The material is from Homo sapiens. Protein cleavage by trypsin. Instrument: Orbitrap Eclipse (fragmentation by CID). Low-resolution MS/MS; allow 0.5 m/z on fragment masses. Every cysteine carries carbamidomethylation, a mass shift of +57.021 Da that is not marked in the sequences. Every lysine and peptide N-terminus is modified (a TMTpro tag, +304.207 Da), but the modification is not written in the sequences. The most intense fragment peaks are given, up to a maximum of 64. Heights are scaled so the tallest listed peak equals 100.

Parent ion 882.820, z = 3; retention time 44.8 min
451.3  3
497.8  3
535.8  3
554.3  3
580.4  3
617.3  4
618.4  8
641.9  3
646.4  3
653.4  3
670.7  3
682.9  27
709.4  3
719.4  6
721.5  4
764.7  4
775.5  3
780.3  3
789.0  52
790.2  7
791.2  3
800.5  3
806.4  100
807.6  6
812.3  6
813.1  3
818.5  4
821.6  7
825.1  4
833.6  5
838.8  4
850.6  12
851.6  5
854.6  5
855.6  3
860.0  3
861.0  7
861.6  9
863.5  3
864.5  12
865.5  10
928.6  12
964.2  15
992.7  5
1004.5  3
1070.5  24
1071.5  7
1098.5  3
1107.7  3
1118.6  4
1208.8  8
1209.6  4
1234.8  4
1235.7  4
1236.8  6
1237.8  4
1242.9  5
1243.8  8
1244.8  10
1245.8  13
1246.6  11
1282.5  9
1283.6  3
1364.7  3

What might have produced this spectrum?
QKEIQEPDPTYEEK (99%)

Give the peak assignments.
451.3,y1
580.4,y2
618.4,b5^2
641.9,y8^2
682.9,b6^2
709.4,y3
789.0,b8^2
1070.5,y6
1071.5,y6 isotope
1282.5,y8
1283.6,y8 isotope
1364.7,b6